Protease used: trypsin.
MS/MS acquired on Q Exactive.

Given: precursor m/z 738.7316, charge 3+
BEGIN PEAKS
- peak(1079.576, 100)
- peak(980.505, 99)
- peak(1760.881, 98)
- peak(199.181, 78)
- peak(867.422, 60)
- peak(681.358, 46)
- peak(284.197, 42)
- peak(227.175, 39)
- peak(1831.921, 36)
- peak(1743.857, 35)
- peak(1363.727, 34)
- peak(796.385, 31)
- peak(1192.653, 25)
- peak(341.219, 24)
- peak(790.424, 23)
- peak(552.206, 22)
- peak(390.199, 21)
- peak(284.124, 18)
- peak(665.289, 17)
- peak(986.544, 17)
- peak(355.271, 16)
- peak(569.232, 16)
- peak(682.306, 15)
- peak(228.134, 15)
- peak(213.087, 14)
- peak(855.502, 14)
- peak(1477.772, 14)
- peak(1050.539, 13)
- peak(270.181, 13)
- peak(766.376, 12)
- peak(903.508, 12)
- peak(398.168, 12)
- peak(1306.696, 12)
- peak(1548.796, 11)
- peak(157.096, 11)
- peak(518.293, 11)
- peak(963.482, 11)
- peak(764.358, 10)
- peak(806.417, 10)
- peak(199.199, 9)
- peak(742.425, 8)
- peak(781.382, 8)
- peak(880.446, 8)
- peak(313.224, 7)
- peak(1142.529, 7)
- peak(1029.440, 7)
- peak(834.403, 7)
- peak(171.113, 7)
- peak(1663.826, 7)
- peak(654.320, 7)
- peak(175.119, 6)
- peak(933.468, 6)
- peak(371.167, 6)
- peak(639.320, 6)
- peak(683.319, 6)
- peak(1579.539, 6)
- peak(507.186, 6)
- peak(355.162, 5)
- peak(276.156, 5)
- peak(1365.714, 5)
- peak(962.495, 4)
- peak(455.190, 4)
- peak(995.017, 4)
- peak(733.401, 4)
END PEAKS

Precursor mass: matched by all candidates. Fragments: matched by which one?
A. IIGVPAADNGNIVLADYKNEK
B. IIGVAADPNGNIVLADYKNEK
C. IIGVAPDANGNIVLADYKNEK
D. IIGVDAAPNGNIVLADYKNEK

The answer is C, IIGVAPDANGNIVLADYKNEK.

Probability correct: 99%
Fragment annotation: y2 at 276.156; y3 at 390.199; y4 at 518.293; y5 at 681.358; y6 at 796.385; y7 at 867.422; y8 at 980.505; y9 at 1079.576; y10 at 1192.653; y11 at 1306.696; y12 at 1363.727; y13 at 1477.772; y14 at 1548.796; y15 at 1663.826; y16 at 1760.881; y17 at 1831.921; b2 at 227.175; b3 at 284.197; y8-H2O at 962.495; y8-NH3 at 963.482; y16-NH3 at 1743.857; a2 at 199.181; int GV at 157.096; int IG at 171.113; int PD at 213.087; int NI at 228.134; int IGV at 270.181; int APD at 284.124; int IGVA at 341.219; int APDA at 355.162; int PDAN at 398.168; int PDANG at 455.190; int PDANGN at 569.232
Likely co-fragmented peptide: HLGSELEVGQEIDC(cam)M(ox)VIEC(cam)TPETHR (4+, m/z 739.59): y1 at 175.119; y5 at 639.320; b7 at 766.376; y8 at 1029.440; y9 at 1142.529